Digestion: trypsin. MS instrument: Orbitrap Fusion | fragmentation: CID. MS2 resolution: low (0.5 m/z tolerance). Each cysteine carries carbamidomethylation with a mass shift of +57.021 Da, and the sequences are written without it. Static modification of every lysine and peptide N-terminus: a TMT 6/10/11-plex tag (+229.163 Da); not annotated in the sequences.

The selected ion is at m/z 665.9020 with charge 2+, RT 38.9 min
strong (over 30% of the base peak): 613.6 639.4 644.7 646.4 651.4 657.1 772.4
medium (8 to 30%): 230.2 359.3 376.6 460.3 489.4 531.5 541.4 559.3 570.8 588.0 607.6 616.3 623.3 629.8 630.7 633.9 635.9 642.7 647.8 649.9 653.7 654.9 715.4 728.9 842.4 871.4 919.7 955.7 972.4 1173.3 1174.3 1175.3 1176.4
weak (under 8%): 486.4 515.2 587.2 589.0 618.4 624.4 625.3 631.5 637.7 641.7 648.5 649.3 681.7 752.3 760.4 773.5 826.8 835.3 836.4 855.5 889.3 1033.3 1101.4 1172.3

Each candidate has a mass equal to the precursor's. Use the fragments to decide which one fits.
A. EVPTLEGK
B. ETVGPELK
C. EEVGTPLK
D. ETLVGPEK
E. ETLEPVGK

Final answer: B, ETVGPELK. b and y ion matches: 5 for A, 14 for B, 9 for C, 8 for D and 8 for E.

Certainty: 0.99
Matched peaks: 359.3 (b1), 460.3 (b2), 489.4 (y2), 531.5 (a3), 541.4 (b3-H2O), 559.3 (b3), 616.3 (b4), 618.4 (y3), 657.1 (parent-H2O^2), 715.4 (y4), 772.4 (y5), 773.5 (y5 M+1), 842.4 (b6), 871.4 (y6), 955.7 (b7 or y7-NH3), 972.4 (y7)